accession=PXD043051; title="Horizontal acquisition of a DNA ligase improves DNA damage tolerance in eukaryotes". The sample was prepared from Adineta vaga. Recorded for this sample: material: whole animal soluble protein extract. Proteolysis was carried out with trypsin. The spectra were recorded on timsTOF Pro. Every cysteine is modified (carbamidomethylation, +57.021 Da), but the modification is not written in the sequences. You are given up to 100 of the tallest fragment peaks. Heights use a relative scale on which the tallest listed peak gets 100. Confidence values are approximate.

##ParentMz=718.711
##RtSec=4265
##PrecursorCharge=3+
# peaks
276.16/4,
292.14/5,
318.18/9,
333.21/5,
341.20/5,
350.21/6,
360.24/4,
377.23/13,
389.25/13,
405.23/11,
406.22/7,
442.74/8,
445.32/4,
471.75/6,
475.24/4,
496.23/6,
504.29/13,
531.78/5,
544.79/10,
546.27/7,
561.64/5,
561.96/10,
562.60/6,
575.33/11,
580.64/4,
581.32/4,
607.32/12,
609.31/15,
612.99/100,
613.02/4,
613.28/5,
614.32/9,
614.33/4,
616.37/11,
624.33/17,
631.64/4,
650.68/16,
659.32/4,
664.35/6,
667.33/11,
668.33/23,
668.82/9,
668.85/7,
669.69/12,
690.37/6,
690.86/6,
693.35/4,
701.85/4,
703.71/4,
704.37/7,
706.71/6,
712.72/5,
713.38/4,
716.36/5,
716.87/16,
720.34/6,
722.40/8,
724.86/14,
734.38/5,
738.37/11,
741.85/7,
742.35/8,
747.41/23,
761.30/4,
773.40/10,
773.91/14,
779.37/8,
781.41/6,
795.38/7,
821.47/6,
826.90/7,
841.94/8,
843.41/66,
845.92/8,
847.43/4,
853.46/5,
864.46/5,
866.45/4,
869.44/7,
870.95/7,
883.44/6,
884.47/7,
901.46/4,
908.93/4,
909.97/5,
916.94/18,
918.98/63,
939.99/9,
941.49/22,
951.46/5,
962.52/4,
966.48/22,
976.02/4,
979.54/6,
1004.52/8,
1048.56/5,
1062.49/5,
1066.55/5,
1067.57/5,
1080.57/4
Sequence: FGLPGHIVASSFGHMNLLEK
Confidence: 99%
Theoretical neutral mass: 2153.1092 Da; Matched intensity: 50%; Backbone bonds with an ion: 17 of 19; Measured neutral mass: 2153.111 Da
Assignments: {"276.16": "y2+", "292.14": "internal PGH", "318.18": "b3+", "405.23": "internal LPGH", "442.74": "y7++", "496.23": "internal HMNL", "504.29": "internal PGHIV", "544.79": "y9++", "575.33": "internal PGHIVA", "581.32": "a6+", "607.32": "b12++", "609.31": "b6+", "612.99": "y17+++", "616.37": "y5+", "650.68": "y18+++", "667.33": "y12++", "669.69": "y19+++", "704.37": "b14++", "712.72": "precursor-H2O+++", "716.87": "y13++", "722.40": "b7+", "747.41": "y6+", "773.40": "y14++", "773.91": "y14++ iso1", "821.47": "b8+", "826.90": "b16++", "841.94": "y15++", "866.45": "y7-H2O+", "883.44": "b17++", "884.47": "y7+", "909.97": "y17-H2O++", "918.98": "y17++", "939.99": "b18++", "941.49": "y8+", "979.54": "b10+", "1004.52": "b19++", "1048.56": "b11-H2O+"}